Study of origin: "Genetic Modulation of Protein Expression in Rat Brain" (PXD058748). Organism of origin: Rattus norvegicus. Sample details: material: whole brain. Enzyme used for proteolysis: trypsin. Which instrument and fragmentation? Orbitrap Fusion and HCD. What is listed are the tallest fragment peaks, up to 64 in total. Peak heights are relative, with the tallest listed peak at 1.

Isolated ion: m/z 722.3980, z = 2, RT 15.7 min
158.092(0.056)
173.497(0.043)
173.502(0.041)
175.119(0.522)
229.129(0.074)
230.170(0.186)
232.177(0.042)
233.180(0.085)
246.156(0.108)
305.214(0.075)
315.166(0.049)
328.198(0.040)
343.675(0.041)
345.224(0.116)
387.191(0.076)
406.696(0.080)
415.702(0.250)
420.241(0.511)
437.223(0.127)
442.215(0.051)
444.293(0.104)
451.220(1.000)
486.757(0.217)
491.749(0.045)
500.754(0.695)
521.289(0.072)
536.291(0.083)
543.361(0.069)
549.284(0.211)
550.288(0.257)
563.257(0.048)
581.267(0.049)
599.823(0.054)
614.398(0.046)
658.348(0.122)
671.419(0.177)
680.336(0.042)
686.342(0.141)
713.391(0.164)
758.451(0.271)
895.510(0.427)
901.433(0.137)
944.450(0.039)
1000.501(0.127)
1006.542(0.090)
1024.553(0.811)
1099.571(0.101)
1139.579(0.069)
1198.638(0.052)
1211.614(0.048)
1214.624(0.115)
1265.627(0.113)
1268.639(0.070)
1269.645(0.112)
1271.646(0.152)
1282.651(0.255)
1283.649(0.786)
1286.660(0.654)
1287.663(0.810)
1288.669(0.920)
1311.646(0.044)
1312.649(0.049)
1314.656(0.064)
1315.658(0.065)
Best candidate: (+304.21)-DEHSGAVVVAR - 0.99
Mods: a TMTpro tag on the N-terminus; Chemical formula: C55[13C]7H103N17[15N]2O20; Monoisotopic mass: 1442.7802 Da; Mass error: +0.8 ppm; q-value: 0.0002; Source protein: MAGUK p55 subfamily member 3 (Mpp3, O88954); Protein positions: 154-164
Fragment assignments:
158.092(0.056) [y1-NH3+]
173.497(0.043) [?]
173.502(0.041) [?]
175.119(0.522) [y1+]
229.129(0.074) [y2-NH3+]
230.170(0.186) [?]
232.177(0.042) [?]
233.180(0.085) [?]
246.156(0.108) [y2+]
305.214(0.075) [cleaved tag]
315.166(0.049) [int SGAV]
328.198(0.040) [y3-NH3+]
343.675(0.041) [?]
345.224(0.116) [y3+]
387.191(0.076) [?]
406.696(0.080) [b5-H2O++]
415.702(0.250) [b5++]
420.241(0.511) [b1+]
437.223(0.127) [?]
442.215(0.051) [b6-H2O++]
444.293(0.104) [y4+]
451.220(1.000) [b6++]
486.757(0.217) [?]
491.749(0.045) [b7-H2O++]
500.754(0.695) [b7++]
521.289(0.072) [a2+]
536.291(0.083) [?]
543.361(0.069) [y5+]
549.284(0.211) [b2+]
550.288(0.257) [b8++]
563.257(0.048) [?]
581.267(0.049) [?]
599.823(0.054) [b9++]
614.398(0.046) [y6+]
658.348(0.122) [a3+]
671.419(0.177) [y7+]
680.336(0.042) [?]
686.342(0.141) [b3+]
713.391(0.164) [p-H2O++]
758.451(0.271) [y8+]
895.510(0.427) [y9+]
901.433(0.137) [b6+]
944.450(0.039) [?]
1000.501(0.127) [b7+]
1006.542(0.090) [y10-H2O+]
1024.553(0.811) [y10+]
1099.571(0.101) [b8+]
1139.579(0.069) [?]
1198.638(0.052) [b9+]
1211.614(0.048) [?]
1214.624(0.115) [?]
1265.627(0.113) [?]
1268.639(0.070) [?]
1269.645(0.112) [?]
1271.646(0.152) [?]
1282.651(0.255) [?]
1283.649(0.786) [?]
1286.660(0.654) [?]
1287.663(0.810) [?]
1288.669(0.920) [?]
1311.646(0.044) [?]
1312.649(0.049) [?]
1314.656(0.064) [?]
1315.658(0.065) [?]